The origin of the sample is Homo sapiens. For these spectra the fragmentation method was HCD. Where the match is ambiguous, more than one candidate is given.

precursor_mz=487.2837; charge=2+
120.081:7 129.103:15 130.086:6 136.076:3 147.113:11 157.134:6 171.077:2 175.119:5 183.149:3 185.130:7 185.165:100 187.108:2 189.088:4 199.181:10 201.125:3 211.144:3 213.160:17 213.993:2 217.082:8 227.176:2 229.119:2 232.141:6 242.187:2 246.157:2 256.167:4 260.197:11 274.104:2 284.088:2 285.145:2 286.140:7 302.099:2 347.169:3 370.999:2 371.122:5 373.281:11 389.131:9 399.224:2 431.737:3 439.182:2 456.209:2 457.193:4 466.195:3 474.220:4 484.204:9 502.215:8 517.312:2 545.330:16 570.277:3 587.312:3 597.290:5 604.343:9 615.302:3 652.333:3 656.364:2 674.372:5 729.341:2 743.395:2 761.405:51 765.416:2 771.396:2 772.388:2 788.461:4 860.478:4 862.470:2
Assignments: 147.113: y1 +K | 260.197: y2 +L | 373.281: y3 +L | 545.330: y5 +GD | 674.372: y6 +E | 761.405: y7 +S | 860.478: y8 +V | 213.160: b2 +LV | 129.103: y1-H2O | 130.086: y1-NH3 | 242.187: y2-H2O | 656.364: y6-H2O | 743.395: y7-H2O | 185.165: a2 | 187.108: internal-VS | 189.088: internal-SE-CO | 199.181: internal-LL-CO | 201.125: internal-DL-CO | 217.082: internal-SE | 227.176: internal-LL | 229.119: internal-DL | 274.104: internal-SEG | 284.088: internal-EGD-H2O | 286.140: internal-GDL | 302.099: internal-EGD | 389.131: internal-SEGD | 399.224: internal-GDLL
Best match: LVSEGDLLK
Assignment confidence: 99%
Other candidates: none in contention
Intensity explained: 69%
Cleavages seen: 7 of 8
Taxon: Homo sapiens
Order not shown by the fragments: G5-D6